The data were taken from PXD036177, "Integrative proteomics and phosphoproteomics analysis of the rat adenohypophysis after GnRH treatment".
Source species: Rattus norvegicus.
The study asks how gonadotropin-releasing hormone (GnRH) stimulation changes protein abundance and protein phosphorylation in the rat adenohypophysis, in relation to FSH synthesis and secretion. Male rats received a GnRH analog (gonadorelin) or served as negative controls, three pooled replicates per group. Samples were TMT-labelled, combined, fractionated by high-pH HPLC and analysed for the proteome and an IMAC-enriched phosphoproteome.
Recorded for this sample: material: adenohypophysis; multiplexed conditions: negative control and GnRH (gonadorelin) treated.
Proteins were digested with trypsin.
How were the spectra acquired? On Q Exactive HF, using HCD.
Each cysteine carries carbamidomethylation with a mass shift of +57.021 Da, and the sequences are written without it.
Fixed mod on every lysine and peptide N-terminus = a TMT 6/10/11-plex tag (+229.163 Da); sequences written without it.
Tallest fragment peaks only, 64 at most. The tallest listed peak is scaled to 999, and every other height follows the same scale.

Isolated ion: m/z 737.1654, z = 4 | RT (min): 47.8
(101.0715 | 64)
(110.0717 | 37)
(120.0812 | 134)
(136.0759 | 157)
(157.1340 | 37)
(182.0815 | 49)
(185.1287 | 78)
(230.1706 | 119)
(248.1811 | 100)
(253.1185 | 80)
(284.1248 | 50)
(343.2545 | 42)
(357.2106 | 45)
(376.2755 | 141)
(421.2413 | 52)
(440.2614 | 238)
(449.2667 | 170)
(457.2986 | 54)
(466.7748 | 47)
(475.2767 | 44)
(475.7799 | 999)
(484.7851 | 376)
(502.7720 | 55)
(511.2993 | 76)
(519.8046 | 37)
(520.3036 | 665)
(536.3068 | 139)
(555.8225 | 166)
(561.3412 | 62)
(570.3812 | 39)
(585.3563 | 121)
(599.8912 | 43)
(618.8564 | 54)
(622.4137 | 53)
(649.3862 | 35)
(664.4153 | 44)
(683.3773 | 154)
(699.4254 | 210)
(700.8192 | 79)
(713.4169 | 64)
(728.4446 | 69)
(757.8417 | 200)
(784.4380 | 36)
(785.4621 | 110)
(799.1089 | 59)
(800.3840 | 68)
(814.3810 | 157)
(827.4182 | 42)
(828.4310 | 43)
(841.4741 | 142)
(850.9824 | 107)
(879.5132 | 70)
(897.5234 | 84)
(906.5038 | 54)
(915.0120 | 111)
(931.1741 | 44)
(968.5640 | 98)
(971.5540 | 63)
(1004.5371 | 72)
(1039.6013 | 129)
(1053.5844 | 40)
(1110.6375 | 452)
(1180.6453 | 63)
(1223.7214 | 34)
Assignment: NLQQQYLQMNQEITELRPLK
Estimated probability: 99%
Modifications: only the fixed ones | Elemental formula: C124[13C]8H219N33[15N]2O38S | Monoisotopic mass: 2944.6210 Da | Backbone bonds with an ion: 12 of 19 | Protein match: Golgin B1 (Golgb1, G3V6A8) | Protein positions: 2868-2887 | Organism: Rattus norvegicus | Neutral mass: 2944.632 Da
Peak labels:
imm(Q)	101.0715
imm(Y)	136.0759
whole tag	230.1706
y1	376.2755
b2	457.2986
b3	585.3563
y8++	599.8912
y9++	664.4153
b4	713.4169
y10++	728.4446
y11++	785.4621
b5	841.4741
y12++	850.9824
y13-NH3++	906.5038
y13++	915.0120
y14++	971.5540
b6	1004.5371